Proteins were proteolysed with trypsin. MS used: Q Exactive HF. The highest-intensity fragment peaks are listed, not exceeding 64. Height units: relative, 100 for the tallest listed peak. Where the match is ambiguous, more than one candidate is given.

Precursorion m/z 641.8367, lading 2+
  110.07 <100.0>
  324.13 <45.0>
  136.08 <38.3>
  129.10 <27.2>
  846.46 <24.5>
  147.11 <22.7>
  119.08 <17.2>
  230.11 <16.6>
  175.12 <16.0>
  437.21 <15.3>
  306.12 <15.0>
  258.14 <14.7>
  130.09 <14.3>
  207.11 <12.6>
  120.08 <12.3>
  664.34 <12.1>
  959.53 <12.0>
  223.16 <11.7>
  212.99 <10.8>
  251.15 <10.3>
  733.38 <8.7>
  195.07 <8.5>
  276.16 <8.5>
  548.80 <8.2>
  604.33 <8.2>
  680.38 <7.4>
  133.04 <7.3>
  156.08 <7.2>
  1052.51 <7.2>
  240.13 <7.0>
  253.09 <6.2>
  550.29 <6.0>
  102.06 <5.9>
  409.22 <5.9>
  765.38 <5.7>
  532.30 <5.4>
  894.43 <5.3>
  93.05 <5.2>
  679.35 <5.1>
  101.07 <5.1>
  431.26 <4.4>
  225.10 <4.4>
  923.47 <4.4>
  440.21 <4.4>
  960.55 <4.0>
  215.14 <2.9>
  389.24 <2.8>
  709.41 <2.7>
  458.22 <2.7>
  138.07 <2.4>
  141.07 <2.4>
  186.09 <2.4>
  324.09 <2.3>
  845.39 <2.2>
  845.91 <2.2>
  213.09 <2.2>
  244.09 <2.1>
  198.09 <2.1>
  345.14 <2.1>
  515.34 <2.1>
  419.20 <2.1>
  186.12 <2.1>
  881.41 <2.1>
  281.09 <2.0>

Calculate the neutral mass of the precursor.
The m/z less the proton mass (1.00728), all multiplied by 2, is 1281.659 Da.

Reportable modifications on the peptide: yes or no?
No, nothing to report.

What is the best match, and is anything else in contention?
- ADHLIENTLEK (confidence 99%)

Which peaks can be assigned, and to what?
* 102.06 = immonium E
* 110.07 = immonium H
* 129.10 = y1-H2O
* 130.09 = y1-NH3
* 147.11 = y1
* 215.14 = internal TL
* 223.16 = internal HL-CO
* 225.10 = internal DH-CO
* 244.09 = internal EN
* 251.15 = internal HL
* 253.09 = internal DH
* 258.14 = y2-H2O
* 276.16 = y2
* 306.12 = b3-H2O
* 324.13 = b3
* 345.14 = internal ENT
* 389.24 = y3
* 409.22 = a4
* 419.20 = b4-H2O
* 437.21 = b4
* 458.22 = internal IENT
* 548.80 = y9++
* 550.29 = b5
* 604.33 = y5
* 733.38 = y6
* 846.46 = y7
* 894.43 = b8

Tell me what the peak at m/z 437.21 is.
The identity of the m/z 437.21 peak is b4: the first 4 residues (ADHL), charge 1+.